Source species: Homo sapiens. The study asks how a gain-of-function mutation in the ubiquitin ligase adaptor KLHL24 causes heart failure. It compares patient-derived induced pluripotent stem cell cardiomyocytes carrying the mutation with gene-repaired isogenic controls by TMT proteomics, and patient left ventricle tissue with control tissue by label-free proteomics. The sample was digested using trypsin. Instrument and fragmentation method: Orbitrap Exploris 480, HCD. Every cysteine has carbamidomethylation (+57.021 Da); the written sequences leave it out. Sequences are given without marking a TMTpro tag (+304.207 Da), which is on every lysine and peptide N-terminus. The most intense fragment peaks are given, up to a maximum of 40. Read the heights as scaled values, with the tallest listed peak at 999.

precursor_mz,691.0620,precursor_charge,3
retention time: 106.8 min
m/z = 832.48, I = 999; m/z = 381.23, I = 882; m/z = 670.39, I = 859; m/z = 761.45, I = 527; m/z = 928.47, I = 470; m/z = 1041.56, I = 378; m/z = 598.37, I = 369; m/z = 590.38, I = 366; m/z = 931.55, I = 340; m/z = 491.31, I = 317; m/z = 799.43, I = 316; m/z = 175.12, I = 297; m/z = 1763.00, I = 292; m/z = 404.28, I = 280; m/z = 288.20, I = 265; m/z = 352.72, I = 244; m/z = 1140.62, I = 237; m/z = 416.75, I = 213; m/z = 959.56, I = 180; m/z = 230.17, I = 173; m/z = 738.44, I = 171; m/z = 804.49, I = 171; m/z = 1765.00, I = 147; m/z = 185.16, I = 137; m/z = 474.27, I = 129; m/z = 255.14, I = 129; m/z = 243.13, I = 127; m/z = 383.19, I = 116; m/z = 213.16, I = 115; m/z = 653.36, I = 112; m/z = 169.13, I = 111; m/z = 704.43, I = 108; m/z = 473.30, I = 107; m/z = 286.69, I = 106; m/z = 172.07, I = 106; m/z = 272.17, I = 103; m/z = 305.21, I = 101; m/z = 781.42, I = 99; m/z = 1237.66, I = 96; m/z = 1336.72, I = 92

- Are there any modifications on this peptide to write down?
  No modifications to list.

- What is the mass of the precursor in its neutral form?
  Using (m/z − 1.00728) × 3, the mass is 2070.164 Da.

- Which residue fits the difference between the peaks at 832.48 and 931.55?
  The match is valine (V): gap 99.07, residue mass 99.07.

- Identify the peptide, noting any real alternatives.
  VSVNGAVVLEEPVGELR - secure

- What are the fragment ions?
  internal NG = 172.07, y1 = 175.12, internal VL-28 = 185.16, internal VL = 213.16, internal LE = 243.13, y2 = 288.20, intact tag = 305.21, internal EPVG = 383.19, b1 = 404.28, b2-18 = 473.30, y4 = 474.27, b2 = 491.31, b3 = 590.38, y6-17 = 653.36, y6 = 670.39, b4 = 704.43, b5 = 761.45, y7-18 = 781.42, y7 = 799.43, a6 = 804.49, b6 = 832.48, y8 = 928.47, b7 = 931.55, y9 = 1041.56, y10 = 1140.62

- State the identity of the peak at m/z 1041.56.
  m/z 1041.56 is due to y9, that is, the last 9 residues (LEEPVGELR), charge 1+.